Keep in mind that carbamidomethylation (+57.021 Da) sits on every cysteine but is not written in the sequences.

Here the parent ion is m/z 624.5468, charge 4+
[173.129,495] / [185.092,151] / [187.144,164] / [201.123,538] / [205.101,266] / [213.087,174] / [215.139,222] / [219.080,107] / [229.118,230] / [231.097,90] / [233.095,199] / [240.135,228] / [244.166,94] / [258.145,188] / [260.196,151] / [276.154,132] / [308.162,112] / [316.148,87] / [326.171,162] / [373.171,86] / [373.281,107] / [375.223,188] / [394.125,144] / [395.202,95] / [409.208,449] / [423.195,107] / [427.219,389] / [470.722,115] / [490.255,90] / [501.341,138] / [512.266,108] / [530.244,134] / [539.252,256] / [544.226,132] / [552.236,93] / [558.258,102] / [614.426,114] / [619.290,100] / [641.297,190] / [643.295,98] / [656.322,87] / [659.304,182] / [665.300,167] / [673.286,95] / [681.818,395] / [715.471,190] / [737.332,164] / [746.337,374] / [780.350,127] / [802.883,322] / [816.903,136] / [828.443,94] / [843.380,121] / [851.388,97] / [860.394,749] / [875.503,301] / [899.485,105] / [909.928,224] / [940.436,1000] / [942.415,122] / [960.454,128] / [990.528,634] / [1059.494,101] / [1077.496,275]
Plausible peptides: {"ETLTMTVDLEDAVHPSHEDVEK": 0.99}
PTMs: none | Intensity explained: 66% | Species: Nematostella vectensis
Ions assigned:
int TV-CO: 173.129
int PS: 185.092
int TL-CO: 187.144
int TV: 201.123
int TM-CO: 205.101
b2-H2O: 213.087
int TL: 215.139
int DL: 229.118
b2: 231.097
int TM: 233.095
y2-H2O: 258.145
y2: 276.154
int TVD: 316.148
b3-H2O: 326.171
y3: 375.223
int DAVH: 423.195
b4-H2O: 427.219
y8 2+: 470.722
y4: 490.255
y9-H2O 2+: 530.244
y9 2+: 539.252
b5-H2O: 558.258
y5: 619.290
b6-H2O: 659.304
y12 2+: 681.818
y13-H2O 2+: 737.332
y13 2+: 746.337
y14 2+: 802.883
y7: 843.380
y15-H2O 2+: 851.388
y15 2+: 860.394
y16 2+: 909.928
y8: 940.436
y17 2+: 960.454
y9-H2O: 1059.494
y9: 1077.496
Probably co-isolated: GSIDCTIQILK (2+), giving y2 260.196, b4 373.171, y3 373.281, y4 501.341, y5 614.426, y6 715.471, y7 875.503, y8 990.528

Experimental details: The sample was prepared from Nematostella vectensis. Proteolysis: trypsin. The spectra come from Q Exactive, and fragmentation was by HCD.